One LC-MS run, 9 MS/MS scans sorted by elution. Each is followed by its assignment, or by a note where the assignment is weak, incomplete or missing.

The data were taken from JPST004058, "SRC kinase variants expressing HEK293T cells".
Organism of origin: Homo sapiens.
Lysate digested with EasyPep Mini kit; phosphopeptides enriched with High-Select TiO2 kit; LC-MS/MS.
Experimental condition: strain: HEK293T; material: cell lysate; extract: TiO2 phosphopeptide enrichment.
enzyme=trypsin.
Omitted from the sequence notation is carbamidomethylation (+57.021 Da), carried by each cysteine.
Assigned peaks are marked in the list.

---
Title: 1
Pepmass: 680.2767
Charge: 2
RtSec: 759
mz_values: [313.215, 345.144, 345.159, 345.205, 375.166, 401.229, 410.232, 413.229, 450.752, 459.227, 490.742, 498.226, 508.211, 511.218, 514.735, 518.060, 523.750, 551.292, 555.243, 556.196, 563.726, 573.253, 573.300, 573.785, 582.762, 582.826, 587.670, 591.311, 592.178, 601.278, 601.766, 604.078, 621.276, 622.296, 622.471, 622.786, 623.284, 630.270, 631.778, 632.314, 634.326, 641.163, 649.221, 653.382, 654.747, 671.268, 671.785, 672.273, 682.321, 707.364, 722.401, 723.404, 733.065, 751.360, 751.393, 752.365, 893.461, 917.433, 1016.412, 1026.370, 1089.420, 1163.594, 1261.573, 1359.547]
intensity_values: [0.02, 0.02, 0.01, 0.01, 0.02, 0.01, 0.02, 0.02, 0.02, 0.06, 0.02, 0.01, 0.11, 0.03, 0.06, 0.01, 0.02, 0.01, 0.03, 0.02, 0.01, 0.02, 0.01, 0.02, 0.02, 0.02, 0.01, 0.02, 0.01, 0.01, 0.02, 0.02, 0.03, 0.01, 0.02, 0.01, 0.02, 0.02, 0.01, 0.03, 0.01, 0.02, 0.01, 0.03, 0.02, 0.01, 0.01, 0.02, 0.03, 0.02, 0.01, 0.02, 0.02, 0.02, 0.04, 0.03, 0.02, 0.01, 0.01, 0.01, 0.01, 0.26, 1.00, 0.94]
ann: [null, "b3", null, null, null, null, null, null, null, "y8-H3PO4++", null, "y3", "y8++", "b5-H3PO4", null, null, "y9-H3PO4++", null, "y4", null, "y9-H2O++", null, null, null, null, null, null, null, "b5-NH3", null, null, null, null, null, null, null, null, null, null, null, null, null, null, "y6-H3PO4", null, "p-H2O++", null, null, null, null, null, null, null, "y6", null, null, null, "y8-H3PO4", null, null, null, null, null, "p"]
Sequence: SQEPS[Phospho]PVGS[Phospho]RR
Probability: 90%

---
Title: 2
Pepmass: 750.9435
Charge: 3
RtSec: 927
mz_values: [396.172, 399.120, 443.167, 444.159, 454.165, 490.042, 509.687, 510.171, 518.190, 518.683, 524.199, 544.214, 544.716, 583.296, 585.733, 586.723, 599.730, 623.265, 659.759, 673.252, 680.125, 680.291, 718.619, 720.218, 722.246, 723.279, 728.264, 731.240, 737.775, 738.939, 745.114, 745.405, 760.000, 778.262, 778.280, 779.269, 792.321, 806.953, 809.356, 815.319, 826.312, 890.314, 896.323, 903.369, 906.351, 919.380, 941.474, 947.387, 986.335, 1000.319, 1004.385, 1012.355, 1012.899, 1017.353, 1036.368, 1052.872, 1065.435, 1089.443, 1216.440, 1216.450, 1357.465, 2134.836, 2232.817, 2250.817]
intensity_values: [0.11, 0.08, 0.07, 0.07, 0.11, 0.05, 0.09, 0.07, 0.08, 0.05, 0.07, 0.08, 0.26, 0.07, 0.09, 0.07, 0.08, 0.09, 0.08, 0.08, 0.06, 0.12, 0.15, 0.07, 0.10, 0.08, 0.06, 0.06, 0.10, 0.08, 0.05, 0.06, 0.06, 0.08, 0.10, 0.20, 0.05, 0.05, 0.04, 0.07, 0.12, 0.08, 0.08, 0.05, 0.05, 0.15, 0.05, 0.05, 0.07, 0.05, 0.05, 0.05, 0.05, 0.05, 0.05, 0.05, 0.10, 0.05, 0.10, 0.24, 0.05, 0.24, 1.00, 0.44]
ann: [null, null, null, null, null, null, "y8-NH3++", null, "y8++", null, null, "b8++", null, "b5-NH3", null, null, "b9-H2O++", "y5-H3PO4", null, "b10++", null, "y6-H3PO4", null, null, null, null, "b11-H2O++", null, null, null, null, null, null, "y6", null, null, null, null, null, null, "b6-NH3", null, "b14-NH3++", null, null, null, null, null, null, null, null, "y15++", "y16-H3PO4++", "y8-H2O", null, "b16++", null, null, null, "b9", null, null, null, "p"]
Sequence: QVTRDY[Phospho]DEEEQGYDS[Phospho]EK
Probability: 95%

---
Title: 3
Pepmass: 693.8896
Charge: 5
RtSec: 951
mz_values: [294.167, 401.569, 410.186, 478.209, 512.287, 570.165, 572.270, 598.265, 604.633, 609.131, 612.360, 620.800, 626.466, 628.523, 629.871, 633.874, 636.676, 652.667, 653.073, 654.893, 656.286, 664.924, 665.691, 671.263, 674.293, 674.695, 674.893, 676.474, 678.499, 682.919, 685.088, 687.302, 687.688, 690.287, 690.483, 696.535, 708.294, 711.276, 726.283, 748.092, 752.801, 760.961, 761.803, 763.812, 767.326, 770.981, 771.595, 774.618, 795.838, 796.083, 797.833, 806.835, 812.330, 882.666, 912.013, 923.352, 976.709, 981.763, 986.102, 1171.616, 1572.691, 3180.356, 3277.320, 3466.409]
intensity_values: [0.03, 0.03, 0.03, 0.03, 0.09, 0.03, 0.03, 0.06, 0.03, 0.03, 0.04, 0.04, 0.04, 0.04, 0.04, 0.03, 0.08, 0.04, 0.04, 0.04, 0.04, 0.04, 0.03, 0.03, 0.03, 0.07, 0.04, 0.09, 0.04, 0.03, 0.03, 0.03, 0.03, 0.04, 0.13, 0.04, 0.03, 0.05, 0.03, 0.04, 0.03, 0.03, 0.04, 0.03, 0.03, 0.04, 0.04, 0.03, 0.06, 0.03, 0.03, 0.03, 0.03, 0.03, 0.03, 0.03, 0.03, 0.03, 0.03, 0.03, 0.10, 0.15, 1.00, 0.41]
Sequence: not identified

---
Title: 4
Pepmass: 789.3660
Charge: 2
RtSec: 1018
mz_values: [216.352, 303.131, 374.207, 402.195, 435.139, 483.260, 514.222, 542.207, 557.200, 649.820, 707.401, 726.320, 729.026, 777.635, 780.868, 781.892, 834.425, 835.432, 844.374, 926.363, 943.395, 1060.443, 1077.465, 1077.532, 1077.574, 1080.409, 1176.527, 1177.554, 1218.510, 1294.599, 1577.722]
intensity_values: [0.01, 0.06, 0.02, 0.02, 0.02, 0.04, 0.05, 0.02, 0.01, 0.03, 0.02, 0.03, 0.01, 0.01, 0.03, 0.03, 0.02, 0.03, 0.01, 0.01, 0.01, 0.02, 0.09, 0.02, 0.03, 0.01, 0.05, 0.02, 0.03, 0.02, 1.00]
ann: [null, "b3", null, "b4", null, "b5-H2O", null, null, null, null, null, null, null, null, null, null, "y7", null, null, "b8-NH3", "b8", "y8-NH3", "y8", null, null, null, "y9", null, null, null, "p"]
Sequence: STNVVY[Phospho]QAHHVSR
Probability: 90%

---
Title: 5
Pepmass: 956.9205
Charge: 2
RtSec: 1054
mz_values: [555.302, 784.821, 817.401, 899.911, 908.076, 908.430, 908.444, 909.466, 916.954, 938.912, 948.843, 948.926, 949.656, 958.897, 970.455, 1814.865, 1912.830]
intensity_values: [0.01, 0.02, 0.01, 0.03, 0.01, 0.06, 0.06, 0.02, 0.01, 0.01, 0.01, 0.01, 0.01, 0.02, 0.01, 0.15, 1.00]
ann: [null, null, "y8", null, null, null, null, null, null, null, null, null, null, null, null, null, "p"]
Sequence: RSELS[Phospho]QDAEPAGSQETK
Probability: 35%
Other possibilities: RS[Phospho]ELSQDAEPAGSQETK - 25%; other - 40%

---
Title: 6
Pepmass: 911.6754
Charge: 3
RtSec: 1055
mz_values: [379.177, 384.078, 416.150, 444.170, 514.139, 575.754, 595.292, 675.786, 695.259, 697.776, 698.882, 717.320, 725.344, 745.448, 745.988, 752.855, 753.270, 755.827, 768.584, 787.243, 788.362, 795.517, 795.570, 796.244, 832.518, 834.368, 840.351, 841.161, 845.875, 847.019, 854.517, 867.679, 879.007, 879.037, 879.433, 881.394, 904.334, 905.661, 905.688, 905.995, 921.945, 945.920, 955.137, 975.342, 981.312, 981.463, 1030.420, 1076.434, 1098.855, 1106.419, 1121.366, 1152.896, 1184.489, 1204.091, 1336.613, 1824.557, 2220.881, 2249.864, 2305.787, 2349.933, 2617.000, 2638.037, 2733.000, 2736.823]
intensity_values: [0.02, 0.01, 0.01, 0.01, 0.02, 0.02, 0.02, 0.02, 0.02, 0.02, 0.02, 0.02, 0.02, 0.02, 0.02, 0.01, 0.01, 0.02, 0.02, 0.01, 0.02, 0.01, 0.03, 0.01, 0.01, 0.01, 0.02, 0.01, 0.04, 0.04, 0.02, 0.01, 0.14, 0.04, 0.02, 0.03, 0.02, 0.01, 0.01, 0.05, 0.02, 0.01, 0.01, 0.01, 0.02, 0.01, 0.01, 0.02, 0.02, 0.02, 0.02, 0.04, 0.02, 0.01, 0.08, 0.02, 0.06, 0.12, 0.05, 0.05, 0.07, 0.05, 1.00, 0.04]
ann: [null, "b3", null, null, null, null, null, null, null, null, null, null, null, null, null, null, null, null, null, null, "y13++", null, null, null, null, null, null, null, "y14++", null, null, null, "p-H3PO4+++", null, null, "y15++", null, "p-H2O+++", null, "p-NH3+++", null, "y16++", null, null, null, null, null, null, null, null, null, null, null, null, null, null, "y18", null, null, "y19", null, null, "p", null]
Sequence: S[Phospho]TDEY[Phospho]SEADEEEEEEEGKPSRK
Probability: 65%
Other possibilities: S[Phospho]TDEYS[Phospho]EADEEEEEEEGKPSRK - 15%; ST[Phospho]DEY[Phospho]SEADEEEEEEEGKPSRK - 5%; other - 15%

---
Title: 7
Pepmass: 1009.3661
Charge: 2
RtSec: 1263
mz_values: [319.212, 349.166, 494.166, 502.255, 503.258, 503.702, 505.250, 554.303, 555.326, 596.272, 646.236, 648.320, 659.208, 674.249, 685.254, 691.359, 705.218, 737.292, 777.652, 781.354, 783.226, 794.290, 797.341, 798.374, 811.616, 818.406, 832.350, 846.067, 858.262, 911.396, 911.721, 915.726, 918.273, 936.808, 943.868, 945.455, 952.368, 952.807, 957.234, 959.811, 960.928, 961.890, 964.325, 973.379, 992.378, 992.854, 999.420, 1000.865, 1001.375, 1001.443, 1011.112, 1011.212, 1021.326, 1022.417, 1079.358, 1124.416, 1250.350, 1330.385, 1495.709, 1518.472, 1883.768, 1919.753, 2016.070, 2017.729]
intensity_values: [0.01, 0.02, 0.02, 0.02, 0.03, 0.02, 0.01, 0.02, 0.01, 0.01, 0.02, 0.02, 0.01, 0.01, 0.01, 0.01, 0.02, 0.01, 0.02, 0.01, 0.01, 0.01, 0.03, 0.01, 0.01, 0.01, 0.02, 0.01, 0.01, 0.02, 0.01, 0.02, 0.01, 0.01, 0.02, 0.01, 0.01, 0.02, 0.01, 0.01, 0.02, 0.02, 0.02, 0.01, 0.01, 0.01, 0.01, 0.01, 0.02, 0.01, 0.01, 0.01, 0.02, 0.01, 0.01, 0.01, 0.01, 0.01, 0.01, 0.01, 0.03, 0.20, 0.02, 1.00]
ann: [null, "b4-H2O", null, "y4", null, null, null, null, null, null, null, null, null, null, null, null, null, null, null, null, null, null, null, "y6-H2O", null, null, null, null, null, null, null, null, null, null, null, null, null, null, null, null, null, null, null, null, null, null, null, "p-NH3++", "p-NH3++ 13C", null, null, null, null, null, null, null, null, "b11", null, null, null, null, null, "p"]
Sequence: GHTAS[Phospho]ES[Phospho]DEQQWPEEK
Probability: 35%
Other possibilities: GHT[Phospho]ASES[Phospho]DEQQWPEEK - 15%; GHT[Phospho]AS[Phospho]ESDEQQWPEEK - 10%; other - 40%

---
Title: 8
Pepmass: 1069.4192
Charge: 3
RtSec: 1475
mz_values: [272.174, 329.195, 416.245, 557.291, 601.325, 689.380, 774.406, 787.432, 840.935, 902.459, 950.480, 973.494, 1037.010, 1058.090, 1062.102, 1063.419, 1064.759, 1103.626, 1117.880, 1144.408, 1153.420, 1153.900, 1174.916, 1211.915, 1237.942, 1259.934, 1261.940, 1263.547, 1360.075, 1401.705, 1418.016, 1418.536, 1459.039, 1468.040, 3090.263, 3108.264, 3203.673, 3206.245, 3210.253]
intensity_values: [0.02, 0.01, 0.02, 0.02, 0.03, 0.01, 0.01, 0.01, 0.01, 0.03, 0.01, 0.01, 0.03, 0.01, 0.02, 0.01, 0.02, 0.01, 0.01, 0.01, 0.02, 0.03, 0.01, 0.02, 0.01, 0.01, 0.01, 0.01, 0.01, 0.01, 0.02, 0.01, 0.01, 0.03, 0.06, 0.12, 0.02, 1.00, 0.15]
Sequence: no confident match

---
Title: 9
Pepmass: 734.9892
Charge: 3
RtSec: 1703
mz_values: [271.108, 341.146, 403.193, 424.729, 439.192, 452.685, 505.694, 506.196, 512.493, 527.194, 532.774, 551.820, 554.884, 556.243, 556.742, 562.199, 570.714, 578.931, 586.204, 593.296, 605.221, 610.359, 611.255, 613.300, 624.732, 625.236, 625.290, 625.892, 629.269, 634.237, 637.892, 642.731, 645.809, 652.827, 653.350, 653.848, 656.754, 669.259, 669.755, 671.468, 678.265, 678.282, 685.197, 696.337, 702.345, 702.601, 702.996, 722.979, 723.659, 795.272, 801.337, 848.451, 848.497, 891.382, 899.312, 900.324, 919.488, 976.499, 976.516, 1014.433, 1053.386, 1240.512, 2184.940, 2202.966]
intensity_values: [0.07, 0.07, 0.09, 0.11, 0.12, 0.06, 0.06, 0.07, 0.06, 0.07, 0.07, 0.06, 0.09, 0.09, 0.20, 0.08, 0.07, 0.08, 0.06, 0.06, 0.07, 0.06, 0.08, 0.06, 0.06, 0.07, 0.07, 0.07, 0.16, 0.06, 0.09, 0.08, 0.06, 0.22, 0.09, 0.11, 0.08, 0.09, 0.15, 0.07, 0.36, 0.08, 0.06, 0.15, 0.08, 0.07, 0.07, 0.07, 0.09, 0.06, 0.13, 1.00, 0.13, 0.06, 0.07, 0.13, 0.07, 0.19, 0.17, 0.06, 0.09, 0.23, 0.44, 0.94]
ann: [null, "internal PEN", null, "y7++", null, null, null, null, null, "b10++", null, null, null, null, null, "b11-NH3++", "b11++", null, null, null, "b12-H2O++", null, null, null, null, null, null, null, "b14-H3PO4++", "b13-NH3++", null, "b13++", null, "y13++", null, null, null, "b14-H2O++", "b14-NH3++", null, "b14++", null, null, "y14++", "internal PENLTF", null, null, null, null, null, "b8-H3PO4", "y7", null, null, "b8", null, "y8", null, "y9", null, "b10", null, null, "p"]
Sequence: S[Phospho]KSQDADSPGSSGAPENLTFK
Probability: 45%
Other possibilities: SKS[Phospho]QDADSPGSSGAPENLTFK - 25%; SKSQDADS[Phospho]PGSSGAPENLTFK - 15%